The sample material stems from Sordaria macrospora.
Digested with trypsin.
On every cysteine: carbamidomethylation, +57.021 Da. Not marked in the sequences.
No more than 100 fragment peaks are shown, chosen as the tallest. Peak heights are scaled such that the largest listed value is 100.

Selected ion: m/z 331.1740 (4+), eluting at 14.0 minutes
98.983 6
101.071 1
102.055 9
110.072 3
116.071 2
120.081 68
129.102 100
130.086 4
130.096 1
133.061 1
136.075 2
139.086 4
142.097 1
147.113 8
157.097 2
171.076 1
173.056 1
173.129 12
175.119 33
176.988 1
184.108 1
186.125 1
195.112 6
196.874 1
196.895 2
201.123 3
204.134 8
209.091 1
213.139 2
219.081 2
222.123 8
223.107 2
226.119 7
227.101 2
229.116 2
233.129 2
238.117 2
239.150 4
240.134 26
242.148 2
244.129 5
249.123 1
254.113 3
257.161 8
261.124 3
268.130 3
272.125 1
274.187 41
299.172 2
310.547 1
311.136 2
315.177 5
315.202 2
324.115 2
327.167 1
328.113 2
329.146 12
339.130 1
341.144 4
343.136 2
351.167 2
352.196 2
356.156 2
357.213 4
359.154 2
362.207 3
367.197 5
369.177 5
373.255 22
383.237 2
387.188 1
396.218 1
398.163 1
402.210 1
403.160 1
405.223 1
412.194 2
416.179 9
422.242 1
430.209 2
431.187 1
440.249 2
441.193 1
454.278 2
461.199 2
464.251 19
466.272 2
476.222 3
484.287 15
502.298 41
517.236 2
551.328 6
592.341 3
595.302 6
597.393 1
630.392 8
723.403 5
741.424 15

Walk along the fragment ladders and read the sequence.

For precursor m/z 331.1740 and charge 4+: neutral mass 1320.667 Da.

Stepping through the y ions from the C-terminus, beginning from water plus a proton (19.018):
y1 175.119: +156.101 = R
y2 274.187: +99.068 = V
y3 373.255: +99.068 = V
y4 502.298: +129.043 = E
y5 630.392: +128.094 = K
Subtracting the last y ion from MH+: 691.28 = an unassigned stretch

The b series is read from the N-terminus and starts from a proton (1.007):
b2 244.129: +243.122 = possibly D + K, or R + S (order not shown)
b3 359.154: +115.025 = D
b4 416.179: +57.025 = G

From b 416.179, y 630.392 and the neutral mass: 276.11 = possibly E + F (order not shown)

Combined: <243.122>DG<276.11>KEVVR. These steps give only the mass of each gap.

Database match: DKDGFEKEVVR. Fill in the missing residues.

243.122 Da is DK, whose residues add up to 243.122.
276.11 Da is FE, whose residues add up to 276.111.
Calculated mass 1320.667 Da; observed 1320.667 Da.

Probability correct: 99%
Peak annotations: 102.055 immonium E, 120.081 immonium F, 171.076 b3-H2O++, 173.056 int. DG, 175.119 y1, 201.123 int. EV-CO, 226.119 b2-H2O, 227.101 b2-NH3, 229.116 int. EV, 244.129 b2, 257.161 y2-NH3, 274.187 y2, 341.144 b3-H2O, 359.154 b3, 369.177 int. EKE-H2O, 373.255 y3, 387.188 int. EKE, 398.163 b4-H2O, 416.179 b4, 484.287 y4-H2O, 502.298 y4, 630.392 y5, 741.424 y6-H2O
Probable second peptide in the scan: IKDMLQKPYGK (4+, m/z 330.94): 147.113 y1, 204.134 y2, 357.213 b3, 367.197 y3, 464.251 y4, 592.341 y5